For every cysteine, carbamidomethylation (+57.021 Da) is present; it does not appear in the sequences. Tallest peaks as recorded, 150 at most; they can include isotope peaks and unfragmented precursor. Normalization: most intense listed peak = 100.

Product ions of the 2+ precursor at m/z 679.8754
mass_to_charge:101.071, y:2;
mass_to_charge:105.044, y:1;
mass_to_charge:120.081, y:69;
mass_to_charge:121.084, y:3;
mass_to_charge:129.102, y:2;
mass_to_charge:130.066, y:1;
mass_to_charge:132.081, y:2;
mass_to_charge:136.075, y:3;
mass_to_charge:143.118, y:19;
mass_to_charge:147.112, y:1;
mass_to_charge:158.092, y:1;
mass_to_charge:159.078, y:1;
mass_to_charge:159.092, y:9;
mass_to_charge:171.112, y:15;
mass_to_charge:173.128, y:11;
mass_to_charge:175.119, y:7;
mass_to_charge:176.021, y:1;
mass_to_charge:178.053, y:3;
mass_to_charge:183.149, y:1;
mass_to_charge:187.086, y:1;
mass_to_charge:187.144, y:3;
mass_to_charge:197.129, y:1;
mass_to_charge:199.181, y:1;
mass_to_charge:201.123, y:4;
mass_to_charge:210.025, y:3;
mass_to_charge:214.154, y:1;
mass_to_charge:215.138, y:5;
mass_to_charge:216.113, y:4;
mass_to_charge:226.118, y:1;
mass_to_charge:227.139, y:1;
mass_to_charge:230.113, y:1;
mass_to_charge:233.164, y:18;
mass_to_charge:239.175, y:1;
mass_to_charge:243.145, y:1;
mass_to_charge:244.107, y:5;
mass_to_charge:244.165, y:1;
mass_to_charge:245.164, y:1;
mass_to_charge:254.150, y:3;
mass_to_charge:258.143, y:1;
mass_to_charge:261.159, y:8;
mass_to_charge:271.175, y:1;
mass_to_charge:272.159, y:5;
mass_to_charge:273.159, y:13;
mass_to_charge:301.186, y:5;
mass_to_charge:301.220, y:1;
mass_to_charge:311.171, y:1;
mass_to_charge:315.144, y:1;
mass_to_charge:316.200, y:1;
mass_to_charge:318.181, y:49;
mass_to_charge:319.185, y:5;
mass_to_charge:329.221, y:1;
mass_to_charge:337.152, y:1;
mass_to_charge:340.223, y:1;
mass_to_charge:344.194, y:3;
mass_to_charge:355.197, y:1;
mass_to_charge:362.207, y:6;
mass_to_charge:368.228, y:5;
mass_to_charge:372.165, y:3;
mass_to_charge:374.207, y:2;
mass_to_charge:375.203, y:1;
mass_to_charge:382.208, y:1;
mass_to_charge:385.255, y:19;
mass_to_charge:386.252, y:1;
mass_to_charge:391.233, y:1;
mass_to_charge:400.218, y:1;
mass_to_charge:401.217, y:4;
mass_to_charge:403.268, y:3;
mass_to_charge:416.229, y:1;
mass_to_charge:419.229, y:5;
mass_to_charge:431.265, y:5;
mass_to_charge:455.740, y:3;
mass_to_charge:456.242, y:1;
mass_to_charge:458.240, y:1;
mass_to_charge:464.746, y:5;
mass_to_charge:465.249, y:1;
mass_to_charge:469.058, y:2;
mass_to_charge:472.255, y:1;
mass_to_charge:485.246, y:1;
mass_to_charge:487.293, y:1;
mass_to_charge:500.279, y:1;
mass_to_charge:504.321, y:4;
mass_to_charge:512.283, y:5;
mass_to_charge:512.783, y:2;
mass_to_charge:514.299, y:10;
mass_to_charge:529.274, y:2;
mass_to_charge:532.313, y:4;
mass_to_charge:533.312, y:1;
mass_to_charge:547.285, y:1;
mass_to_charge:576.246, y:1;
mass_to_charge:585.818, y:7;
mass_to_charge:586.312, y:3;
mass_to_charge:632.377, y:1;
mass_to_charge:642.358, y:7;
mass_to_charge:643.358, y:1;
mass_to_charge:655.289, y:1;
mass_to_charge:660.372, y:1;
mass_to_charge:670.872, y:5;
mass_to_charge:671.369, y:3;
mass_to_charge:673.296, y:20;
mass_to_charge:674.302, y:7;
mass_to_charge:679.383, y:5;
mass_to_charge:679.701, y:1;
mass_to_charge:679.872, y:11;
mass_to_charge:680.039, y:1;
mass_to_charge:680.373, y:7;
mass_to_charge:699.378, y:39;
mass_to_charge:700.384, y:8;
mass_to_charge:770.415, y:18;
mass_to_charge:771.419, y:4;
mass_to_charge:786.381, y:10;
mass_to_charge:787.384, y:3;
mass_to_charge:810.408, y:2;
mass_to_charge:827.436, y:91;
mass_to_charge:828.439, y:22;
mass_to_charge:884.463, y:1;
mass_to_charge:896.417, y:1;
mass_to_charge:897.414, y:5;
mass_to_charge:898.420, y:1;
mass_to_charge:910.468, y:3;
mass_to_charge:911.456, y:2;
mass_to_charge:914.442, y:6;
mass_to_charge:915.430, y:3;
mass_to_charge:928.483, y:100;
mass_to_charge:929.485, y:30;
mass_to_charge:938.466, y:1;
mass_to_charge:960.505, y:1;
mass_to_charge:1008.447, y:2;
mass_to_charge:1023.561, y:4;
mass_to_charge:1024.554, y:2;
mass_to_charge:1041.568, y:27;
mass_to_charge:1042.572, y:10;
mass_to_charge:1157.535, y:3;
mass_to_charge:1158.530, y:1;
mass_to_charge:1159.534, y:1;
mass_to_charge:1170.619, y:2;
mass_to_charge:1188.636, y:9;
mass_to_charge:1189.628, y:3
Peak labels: y1 = 175.119 | y3 = 385.255 | y4 = 514.299 | y5 = 642.358 | y6 = 699.378 | y7 = 770.415 | y8 = 827.436 | y9 = 928.483 | y9++ = 464.746 | y10 = 1041.568 | y11 = 1188.636 | b2 = 171.112 | b3 = 318.181 | b4 = 431.265 | b5 = 532.313 | b7 = 660.372 | y1-NH3 = 158.092 | y2-NH3 = 271.175 | y3-NH3 = 368.228 | y8-NH3 = 810.408 | y9-H2O = 910.468 | y9-NH3 = 911.456 | y9-H2O++ = 455.740 | y10-H2O = 1023.561 | y10-H2O++ = 512.283 | y11-H2O = 1170.619 | y11-H2O++ = 585.818 | y11-NH3++ = 586.312 | a2 = 143.118 | a4 = 403.268 | a5 = 504.321 | a7 = 632.377 | prec-H2O++ = 670.872 | prec++ = 679.872 | TG internal = 159.078 | LT-CO internal = 187.144 | LT-H2O internal = 197.129 | LT internal = 215.138 | TGA internal = 230.113 | IF-CO internal = 233.164 | LTG-H2O internal = 254.150 | IF internal = 261.159 | LTG internal = 272.159 | FLT-H2O internal = 344.194 | FLT internal = 362.207 | FLTG internal = 419.229 | Q immonium = 101.071 | F immonium = 120.081 | F immonium isotope = 121.084 | b3 isotope = 319.185 | y9-H2O++ isotope = 456.242 | y9++ isotope = 465.249 | y10-H2O++ isotope = 512.783 | b5 isotope = 533.312 | y5 isotope = 643.358 | prec-H2O++ isotope = 671.369 | prec++ isotope = 680.373 | y6 isotope = 700.384 | y7 isotope = 771.419 | y8 isotope = 828.439 | y9 isotope = 929.485 | y10 isotope = 1042.572
Match: GIFLTGAGQEPLR
Confidence in the match: 50%
Other candidates: GLFLTGAGQEPLR (50%)
I/L variants: identical fragment masses.
Observed mass: 1357.736 Da

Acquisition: The sample was sourced from Pseudomonas aeruginosa PAO1. Sample conditions: strain: PAO1; material: cell lysate; medium: iron-starvation medium. Proteins were cut into peptides with trypsin. Acquisition was done on Q Exactive.